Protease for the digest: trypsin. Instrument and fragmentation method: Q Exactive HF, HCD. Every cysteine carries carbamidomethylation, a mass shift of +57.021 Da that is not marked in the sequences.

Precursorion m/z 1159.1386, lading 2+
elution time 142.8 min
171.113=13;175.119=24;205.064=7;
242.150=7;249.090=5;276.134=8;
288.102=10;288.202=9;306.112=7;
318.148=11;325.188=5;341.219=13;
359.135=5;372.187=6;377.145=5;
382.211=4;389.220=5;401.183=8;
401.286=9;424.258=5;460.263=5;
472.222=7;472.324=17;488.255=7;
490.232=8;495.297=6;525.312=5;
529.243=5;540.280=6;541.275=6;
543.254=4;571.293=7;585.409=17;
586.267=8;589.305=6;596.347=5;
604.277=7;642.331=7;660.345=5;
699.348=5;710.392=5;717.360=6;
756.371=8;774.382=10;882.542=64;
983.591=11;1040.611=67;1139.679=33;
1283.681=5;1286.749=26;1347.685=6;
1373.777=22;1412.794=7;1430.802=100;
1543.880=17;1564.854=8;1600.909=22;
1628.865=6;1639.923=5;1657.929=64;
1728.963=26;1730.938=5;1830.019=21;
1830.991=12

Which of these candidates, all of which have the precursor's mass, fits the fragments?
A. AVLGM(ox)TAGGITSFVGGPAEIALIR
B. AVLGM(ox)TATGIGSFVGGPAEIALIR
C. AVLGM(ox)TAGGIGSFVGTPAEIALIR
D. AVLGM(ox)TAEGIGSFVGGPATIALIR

Chosen: C (AVLGM(ox)TAGGIGSFVGTPAEIALIR).

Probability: 0.99
Fragment ions:
| m/z | ion |
|---|---|
| 175.119 | y1 |
| 288.202 | y2 |
| 401.286 | y3 |
| 472.324 | y4 |
| 585.409 | y5 |
| 882.542 | y8 |
| 983.591 | y9 |
| 1040.611 | y10 |
| 1139.679 | y11 |
| 1286.749 | y12 |
| 1373.777 | y13 |
| 1430.802 | y14 |
| 1543.880 | y15 |
| 1600.909 | y16 |
| 1657.929 | y17 |
| 1728.963 | y18 |
| 1830.019 | y19 |
| 171.113 | b2 |
| 341.219 | b4 |
| 488.255 | b5 |
| 589.305 | b6 |
| 660.345 | b7 |
| 717.360 | b8 |
| 774.382 | b9 |
| 1412.794 | y14-H2O |
| 1639.923 | y17-H2O |
| 424.258 | b5-CH4SO |
| 571.293 | b6-H2O |
| 642.331 | b7-H2O |
| 699.348 | b8-H2O |
| 756.371 | b9-H2O |
| 205.064 | int GM(ox) |
| 249.090 | int M(ox)T |
| 288.102 | int GM(ox)T-H2O |
| 306.112 | int GM(ox)T |
| 318.148 | int LGM(ox) |